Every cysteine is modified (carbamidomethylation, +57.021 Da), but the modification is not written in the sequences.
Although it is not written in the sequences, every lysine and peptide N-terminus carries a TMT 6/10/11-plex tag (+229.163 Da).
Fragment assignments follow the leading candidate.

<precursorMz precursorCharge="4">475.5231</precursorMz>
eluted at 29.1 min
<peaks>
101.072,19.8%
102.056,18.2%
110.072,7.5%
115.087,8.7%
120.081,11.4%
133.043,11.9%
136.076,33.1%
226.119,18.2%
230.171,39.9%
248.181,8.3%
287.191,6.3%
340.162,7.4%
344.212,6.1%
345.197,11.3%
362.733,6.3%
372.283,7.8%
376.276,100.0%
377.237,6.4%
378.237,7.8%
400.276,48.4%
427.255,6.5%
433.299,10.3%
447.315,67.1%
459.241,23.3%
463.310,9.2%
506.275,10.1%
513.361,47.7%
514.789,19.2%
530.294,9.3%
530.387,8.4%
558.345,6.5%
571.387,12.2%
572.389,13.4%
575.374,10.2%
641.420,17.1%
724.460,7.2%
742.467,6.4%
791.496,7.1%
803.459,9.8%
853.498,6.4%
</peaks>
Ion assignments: 376.276: y1+ +K, 447.315: y2+ +A, 575.374: y3+ +Q, 803.459: y5+ +NN, 514.789: y7++ +PQ, 287.191: b1+ +G, 400.276: b2+ +L, 513.361: b3+ +L, 641.420: b4+ +Q, 742.467: b5+ +T, 558.345: y3-NH3+, 506.275: y7-NH3++, 724.460: b5-H2O+, 853.498: b6-H2O+, 372.283: a2+, 226.119: int. PQ, 340.162: int. PQN, 101.072: immonium Q, 102.056: immonium E, 230.171: whole tag
Ranking:
- GLLQTEPQNNQAK	confident
PTMs: only the fixed ones | Formula: C76[13C]8H141N21[15N]2O26 | Intensity explained: 68% | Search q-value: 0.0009 | Source protein: Mitochondrial fission 1 protein (Fis1, P84817) | Protein positions: 96-108 | Organism: Rattus norvegicus | Residues whose order the peaks leave open: P7-Q8

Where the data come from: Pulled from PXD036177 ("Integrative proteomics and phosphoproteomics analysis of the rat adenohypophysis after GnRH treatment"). The biological material was derived from Rattus norvegicus. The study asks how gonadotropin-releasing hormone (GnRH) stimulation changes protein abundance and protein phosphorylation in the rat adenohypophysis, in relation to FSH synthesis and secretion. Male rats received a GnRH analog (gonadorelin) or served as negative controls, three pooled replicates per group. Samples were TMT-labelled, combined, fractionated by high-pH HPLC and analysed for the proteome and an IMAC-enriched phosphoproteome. Sample details: material: adenohypophysis; multiplexed conditions: negative control and GnRH (gonadorelin) treated. Proteins were digested with trypsin. Fragmentation: HCD; instrument: Q Exactive HF.